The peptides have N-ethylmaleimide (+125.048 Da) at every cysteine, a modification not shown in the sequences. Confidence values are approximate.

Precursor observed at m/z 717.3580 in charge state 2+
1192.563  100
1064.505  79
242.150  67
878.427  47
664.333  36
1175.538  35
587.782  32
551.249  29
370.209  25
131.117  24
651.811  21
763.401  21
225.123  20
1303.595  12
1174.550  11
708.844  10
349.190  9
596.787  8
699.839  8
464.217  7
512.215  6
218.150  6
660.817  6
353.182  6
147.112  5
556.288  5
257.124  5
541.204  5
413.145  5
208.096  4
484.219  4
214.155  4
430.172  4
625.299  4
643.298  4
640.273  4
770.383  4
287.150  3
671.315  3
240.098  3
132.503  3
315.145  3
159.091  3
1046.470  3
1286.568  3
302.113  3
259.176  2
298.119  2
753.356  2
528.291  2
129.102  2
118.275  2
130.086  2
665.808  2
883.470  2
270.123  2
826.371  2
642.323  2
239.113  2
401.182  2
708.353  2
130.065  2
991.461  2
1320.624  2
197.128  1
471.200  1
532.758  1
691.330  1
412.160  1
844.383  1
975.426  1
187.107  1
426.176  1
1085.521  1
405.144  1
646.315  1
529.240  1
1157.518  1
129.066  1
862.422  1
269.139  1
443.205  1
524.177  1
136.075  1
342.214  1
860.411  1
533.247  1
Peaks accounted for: 147.112 [y1]; 218.150 [y2]; 349.190 [y3]; 464.217 [y4]; 551.249 [y5]; 664.333 [y6]; 763.401 [y7]; 878.427 [y8]; 1064.505 [y9]; 532.758 [y9++]; 1192.563 [y10]; 596.787 [y10++]; 1320.624 [y11]; 660.817 [y11++]; 242.150 [b2]; 370.209 [b3]; 556.288 [b4]; 671.315 [b5]; 770.383 [b6]; 883.470 [b7]; 1085.521 [b9]; 129.102 [y1-H2O]; 130.086 [y1-NH3]; 860.411 [y8-H2O]; 1174.550 [y10-H2O]; 1175.538 [y10-NH3]; 587.782 [y10-H2O++]; 1303.595 [y11-NH3]; 651.811 [y11-H2O++]; 225.123 [b2-NH3]; 353.182 [b3-NH3]; 753.356 [b6-NH3]; 214.155 [a2]; 342.214 [a3]; 528.291 [a4]; 708.353 [prec-H2O++]; 708.844 [prec-NH3++]; 257.124 [internal-QQ]; 287.150 [internal-QW-CO]; 302.113 [internal-WD]; 315.145 [internal-QW]; 401.182 [internal-WDV]; 405.144 [internal-SDMA]; 430.172 [internal-QWD]; 443.205 [internal-QQW]; 529.240 [internal-QWDV]; 159.091 [Imm-W]
Peptide matches:
1. LQQWDVLSDMAK (0.99)
Modified residues: none
Chemical formula: C63H100N16O20S
Theoretical neutral mass: 1432.7021 Da
Precursor mass error: -0.4 ppm
Precursor neutral mass: 1432.701 Da
Order taken from the database: none

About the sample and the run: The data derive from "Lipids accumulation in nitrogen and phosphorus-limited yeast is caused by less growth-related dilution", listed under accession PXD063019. Species listed for the study: Yarrowia lipolytica and Rhodotorula toruloides. Conditions of this sample: strain: IFO0880; material: cells; method: label-free data-dependent acquisition, Orbitrap Fusion Lumos. Digested with trypsin. Frag. method: HCD.